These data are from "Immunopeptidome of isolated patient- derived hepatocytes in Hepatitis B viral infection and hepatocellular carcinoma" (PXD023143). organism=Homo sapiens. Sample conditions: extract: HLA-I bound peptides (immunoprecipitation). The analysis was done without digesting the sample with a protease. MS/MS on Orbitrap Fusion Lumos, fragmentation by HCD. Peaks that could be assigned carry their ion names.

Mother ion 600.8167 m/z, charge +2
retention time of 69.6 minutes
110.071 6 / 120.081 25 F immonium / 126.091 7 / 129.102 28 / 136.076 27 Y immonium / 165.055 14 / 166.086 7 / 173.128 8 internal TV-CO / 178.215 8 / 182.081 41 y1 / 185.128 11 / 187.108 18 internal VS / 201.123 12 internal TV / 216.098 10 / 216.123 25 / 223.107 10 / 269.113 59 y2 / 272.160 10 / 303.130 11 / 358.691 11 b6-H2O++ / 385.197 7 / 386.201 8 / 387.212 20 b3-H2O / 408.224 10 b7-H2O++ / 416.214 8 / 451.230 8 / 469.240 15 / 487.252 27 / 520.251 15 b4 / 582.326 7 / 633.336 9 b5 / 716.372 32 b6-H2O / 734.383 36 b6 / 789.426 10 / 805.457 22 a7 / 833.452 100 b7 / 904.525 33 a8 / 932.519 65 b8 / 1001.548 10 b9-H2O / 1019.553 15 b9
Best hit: RTFDLTVVSY, 0.99
Chemical formula: C55H85N13O17
Monoisotopic mass: 1199.6186 Da
Cleavages seen: 6 of 9
Source protein: Intermembrane lipid transfer protein VPS13C (VPS13C, Q709C8)
Protein positions: 949-958
Species: Homo sapiens
Neutral mass: 1199.619 Da